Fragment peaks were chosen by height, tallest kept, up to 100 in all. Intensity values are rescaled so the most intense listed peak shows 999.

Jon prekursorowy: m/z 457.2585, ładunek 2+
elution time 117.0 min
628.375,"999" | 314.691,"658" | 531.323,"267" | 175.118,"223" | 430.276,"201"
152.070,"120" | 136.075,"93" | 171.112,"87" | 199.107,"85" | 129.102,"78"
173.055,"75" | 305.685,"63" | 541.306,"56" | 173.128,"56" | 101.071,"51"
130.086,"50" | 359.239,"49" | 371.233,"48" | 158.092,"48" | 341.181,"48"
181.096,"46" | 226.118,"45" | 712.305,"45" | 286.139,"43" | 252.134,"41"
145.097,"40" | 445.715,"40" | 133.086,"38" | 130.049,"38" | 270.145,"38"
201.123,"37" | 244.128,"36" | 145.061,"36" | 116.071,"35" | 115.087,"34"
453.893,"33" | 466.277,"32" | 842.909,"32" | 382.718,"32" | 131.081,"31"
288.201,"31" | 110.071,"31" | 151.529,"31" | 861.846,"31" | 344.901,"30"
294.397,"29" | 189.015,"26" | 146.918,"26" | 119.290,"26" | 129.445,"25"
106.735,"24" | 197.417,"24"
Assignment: GDIPTAALR
Match probability: 99%
Lower-ranked matches: none close
Mass error: -0.5 ppm
Matched intensity: 71%
Fragment annotation:
| m/z | ion |
|---|---|
| 628.38 | y6 |
| 314.69 | y6++ |
| 531.32 | y5 |
| 175.12 | y1 |
| 430.28 | y4 |
| 171.11 | int. PT-CO |
| 199.11 | int. PT |
| 173.06 | b2 |
| 305.69 | y6-H2O++ |
| 359.24 | y3 |
| 371.23 | y7++ |
| 158.09 | y1-NH3 |
| 341.18 | int. PTAA |
| 181.10 | int. PT-H2O |
| 226.12 | int. TAA-H2O |
| 286.14 | b3 |
| 252.13 | int. PTA-H2O |
| 270.15 | int. PTA |
| 244.13 | int. TAA |
| 145.06 | a2 |
| 288.20 | y2 |

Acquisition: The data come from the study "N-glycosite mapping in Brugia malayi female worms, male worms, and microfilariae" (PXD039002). The origin of the sample is Brugia malayi. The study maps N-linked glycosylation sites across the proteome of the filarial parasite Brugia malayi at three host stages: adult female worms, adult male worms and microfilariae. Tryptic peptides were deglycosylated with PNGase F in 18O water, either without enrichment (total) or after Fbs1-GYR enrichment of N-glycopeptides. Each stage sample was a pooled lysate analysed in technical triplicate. Conditions of this sample: material: whole worms; time: adult male; treatment: PNGase F deglycosylation in 18O water; extract: total tryptic peptides (no enrichment). Digestion enzyme: trypsin. Instrument for these spectra: Q Exactive.